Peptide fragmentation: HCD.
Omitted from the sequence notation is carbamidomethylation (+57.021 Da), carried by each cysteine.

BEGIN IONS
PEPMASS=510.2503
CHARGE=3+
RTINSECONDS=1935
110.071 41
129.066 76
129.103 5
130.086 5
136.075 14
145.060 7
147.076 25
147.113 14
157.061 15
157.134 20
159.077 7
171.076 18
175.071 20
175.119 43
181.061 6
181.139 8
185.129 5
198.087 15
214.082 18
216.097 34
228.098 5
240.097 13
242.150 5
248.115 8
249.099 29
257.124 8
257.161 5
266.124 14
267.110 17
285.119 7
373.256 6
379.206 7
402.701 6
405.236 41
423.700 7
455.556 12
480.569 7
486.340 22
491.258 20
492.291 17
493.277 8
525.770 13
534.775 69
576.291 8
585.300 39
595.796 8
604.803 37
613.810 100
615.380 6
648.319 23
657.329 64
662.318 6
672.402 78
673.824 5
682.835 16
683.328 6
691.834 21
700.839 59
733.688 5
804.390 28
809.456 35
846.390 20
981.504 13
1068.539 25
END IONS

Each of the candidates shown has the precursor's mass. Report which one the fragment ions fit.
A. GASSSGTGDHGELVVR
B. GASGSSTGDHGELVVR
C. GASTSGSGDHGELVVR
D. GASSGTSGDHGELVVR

Answer D: GASSGTSGDHGELVVR. Matched b and y ions: 14 for A, 14 for B, 15 for C and 17 for D.

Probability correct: 99%
Peak identities: 175.119 [y1 +R] | 373.256 [y3 +VV] | 486.340 [y4 +L] | 615.380 [y5 +E] | 672.402 [y6 +G] | 809.456 [y7 +H] | 405.236 [y7++] | 981.504 [y9 +GD] | 491.258 [y9++] | 1068.539 [y10 +S] | 534.775 [y10++] | 585.300 [y11++ +T] | 613.810 [y12++ +G] | 657.329 [y13++ +S] | 700.839 [y14++ +S] | 129.066 [b2 +GA] | 216.097 [b3 +S] | 257.161 [y2-NH3] | 525.770 [y10-H2O++] | 576.291 [y11-H2O++] | 604.803 [y12-H2O++] | 648.319 [y13-H2O++] | 691.834 [y14-H2O++] | 198.087 [b3-H2O] | 285.119 [b4-H2O] | 145.060 [int(SG)] | 147.076 [int(SS-CO)] | 157.061 [int(SS-H2O)] | 159.077 [int(AS)] | 175.071 [int(SS)] | 110.071 [Imm-H]